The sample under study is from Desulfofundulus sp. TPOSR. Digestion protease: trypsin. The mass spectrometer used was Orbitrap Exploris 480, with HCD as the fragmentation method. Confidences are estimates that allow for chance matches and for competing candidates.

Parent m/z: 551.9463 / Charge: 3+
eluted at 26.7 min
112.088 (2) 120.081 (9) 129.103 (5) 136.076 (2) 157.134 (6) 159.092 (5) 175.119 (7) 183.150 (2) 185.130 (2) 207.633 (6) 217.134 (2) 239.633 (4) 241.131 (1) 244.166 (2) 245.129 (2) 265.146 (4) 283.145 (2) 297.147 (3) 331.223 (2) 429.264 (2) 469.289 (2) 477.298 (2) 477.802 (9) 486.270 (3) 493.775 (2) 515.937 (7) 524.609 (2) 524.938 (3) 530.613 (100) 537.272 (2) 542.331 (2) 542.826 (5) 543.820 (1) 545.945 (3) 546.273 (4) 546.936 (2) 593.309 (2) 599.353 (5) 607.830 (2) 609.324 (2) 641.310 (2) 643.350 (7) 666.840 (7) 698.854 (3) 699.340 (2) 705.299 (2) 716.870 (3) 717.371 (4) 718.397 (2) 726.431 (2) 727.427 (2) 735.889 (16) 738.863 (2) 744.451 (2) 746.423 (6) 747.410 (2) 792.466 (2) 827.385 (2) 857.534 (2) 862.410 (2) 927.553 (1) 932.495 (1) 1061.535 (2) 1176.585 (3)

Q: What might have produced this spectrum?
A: {"TRDLLFWEDRM(+15.99)R": "99%"}

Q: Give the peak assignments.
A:
mz,ion
112.09,imm R-NH3
120.08,imm F
159.09,imm W
175.12,y1
207.63,y3-CH4SO²⁺
239.63,y3²⁺
241.13,b2-NH3
265.15,y4-CH4SO²⁺
297.15,y4²⁺
486.27,b4
530.61,p-CH4SO³⁺
545.95,p-H2O³⁺
546.27,p-NH3³⁺
599.35,b5
666.84,b10²⁺
705.30,y5-NH3
746.42,b6
932.50,b7
1061.54,b8
1176.59,b9

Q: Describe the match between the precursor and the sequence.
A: The expected m/z is 551.9437, making the error +4.7 ppm.